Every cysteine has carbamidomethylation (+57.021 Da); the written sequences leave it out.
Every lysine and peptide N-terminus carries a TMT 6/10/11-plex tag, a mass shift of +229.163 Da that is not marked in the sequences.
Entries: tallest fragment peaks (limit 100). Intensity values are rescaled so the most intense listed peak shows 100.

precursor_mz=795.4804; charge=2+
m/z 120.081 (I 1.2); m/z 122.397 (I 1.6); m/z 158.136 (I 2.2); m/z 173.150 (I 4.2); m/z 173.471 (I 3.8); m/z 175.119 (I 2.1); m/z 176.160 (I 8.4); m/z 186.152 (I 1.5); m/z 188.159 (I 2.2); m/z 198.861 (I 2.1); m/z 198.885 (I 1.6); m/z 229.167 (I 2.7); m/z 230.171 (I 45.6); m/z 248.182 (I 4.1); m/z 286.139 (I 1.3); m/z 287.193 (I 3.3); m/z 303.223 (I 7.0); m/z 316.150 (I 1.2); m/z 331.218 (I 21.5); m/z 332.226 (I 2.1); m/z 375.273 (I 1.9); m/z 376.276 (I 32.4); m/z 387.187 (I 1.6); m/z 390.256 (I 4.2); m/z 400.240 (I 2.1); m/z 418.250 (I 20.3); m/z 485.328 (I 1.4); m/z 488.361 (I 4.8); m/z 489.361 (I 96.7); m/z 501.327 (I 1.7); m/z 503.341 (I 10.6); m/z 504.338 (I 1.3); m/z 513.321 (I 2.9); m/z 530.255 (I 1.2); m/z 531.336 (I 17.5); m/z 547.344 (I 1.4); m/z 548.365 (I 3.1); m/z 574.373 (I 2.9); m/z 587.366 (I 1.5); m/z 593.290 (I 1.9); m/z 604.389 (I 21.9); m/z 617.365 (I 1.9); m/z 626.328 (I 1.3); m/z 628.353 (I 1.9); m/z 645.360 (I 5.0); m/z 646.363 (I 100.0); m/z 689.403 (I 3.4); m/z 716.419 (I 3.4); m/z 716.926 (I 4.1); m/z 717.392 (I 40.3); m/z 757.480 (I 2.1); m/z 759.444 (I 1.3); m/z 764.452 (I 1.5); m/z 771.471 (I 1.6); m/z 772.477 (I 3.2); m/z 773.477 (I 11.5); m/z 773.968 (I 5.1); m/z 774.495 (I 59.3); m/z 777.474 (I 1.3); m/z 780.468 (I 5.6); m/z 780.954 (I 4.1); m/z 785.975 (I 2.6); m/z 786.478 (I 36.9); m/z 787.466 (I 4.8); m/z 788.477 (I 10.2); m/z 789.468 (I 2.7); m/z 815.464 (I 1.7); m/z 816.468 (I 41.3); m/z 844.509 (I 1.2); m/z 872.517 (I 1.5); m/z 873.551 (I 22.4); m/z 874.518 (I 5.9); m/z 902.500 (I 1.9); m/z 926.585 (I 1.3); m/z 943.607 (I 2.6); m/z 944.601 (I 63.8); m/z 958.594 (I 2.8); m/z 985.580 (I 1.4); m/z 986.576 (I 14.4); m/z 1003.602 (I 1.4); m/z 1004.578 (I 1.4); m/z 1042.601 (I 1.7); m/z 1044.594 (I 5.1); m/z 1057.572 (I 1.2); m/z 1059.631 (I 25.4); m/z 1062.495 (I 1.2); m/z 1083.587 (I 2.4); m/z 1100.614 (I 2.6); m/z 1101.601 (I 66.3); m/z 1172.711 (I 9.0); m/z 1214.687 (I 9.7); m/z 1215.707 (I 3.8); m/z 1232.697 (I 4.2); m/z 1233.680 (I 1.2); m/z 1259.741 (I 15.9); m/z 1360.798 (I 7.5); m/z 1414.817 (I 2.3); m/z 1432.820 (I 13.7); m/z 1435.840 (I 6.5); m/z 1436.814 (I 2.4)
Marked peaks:
376.276  y1
489.361  y2
604.389  y3
774.495  y5
944.601  y7
1059.631  y8
1172.711  y9
1259.741  y10
331.218  b1
418.250  b2
531.336  b3
646.363  b4
816.468  b6
986.576  b8
1101.601  b9
1214.687  b10
587.366  y3-NH3
1042.601  y8-NH3
400.240  b2-H2O
513.321  b3-H2O
628.353  b4-H2O
1083.587  b9-H2O
303.223  a1
390.256  a2
503.341  a3
788.477  a6
786.478  p-H2O^2
286.139  int DAV
316.150  int SID
387.187  int SIDA
230.171  whole tag
Assignment: TSIDAVGLN(deam)LK
Confidence: 0.99
PTMs: deamidation on N9
Intensity explained: 73%
Cleavages seen: 8 of 10
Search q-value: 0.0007
Source protein: Vegetative cell wall protein gp1 (GP1, Q9FPQ6)
Location: 545-555
Precursor neutral mass: 1588.946 Da
Residues the ladder does not order: A5-V6, G7-L8

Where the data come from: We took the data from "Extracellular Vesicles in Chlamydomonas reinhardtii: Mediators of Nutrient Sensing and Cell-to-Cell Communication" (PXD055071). The origin of the sample is Chlamydomonas reinhardtii. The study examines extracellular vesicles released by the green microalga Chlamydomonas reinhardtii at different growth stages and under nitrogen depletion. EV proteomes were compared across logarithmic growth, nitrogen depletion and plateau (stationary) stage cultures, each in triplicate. Recorded for this sample: material: extracellular vesicles from culture medium. Digest: trypsin. The mass spectrometer used was Orbitrap Fusion, with HCD as the fragmentation method.